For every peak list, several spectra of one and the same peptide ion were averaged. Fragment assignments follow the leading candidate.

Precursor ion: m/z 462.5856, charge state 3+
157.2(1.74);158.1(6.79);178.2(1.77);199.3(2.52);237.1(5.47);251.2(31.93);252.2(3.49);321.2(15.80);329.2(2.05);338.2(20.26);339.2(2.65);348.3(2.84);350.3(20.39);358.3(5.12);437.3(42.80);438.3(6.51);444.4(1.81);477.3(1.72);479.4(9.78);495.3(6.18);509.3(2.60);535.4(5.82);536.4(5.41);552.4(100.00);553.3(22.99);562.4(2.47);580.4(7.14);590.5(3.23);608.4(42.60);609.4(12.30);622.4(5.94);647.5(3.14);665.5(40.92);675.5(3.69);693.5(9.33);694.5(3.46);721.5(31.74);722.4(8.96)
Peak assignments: 157.2 [y1-H2O], 158.1 [y1-NH3], 251.2 [b2], 321.2 [y2-NH3], 338.2 [y2], 350.3 [b3], 437.3 [y3], 438.3 [y3 isotope], 479.4 [b4], 535.4 [y4-NH3], 552.4 [y4], 553.3 [y4 isotope], 608.4 [b5], 609.4 [b5 isotope], 665.5 [y5], 721.5 [b6], 722.4 [b6 isotope]
Candidate: LHVEELIDVYR
Estimated probability: 0.99
Mods: none | Formula: C63H100N16O19

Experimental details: The sample was obtained from Zea mays. Fragment ions were generated by HCD. Fragment tolerance: 0.5 m/z.